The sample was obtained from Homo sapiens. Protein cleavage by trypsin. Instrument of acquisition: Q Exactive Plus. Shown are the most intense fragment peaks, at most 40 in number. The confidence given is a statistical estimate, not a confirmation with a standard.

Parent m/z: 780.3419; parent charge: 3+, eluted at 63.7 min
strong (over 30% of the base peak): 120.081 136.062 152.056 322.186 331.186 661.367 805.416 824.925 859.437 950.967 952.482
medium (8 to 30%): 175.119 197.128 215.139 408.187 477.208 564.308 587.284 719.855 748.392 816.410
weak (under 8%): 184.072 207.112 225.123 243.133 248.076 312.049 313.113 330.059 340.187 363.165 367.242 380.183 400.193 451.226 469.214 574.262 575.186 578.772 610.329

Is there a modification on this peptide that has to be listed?
Yes, namely phosphorylation on S3 and phosphorylation on S5.

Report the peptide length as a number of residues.
19 amino acid residues.

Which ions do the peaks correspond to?
175.119,y_1 +R
322.186,y_2 +F
451.226,y_3 +E
564.308,y_4 +L
661.367,y_5 +P
331.186,y_5++
748.392,y_6 +S
805.416,y_7 +G
952.482,y_8 +F
719.855,y_12++
824.925,y_14++ +PL
243.133,b_2 +EL
816.410,y_14-NH3++
859.437,y_15-H3PO4++
225.123,b_2-H2O
215.139,a_2
340.187,PLE internal
367.242,PLR internal
400.193,REN internal
610.329,PLREN internal
120.081,imm F

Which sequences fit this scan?
1) ELS(ph)NS(ph)PLRENSFGSPLEFR - 0.99

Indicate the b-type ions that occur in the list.
b2.

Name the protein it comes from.
Serine/arginine repetitive matrix protein 2 (SRRM2, Q9UQ35), residues 1316 to 1334.

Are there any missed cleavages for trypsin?
1 left uncut: after R8.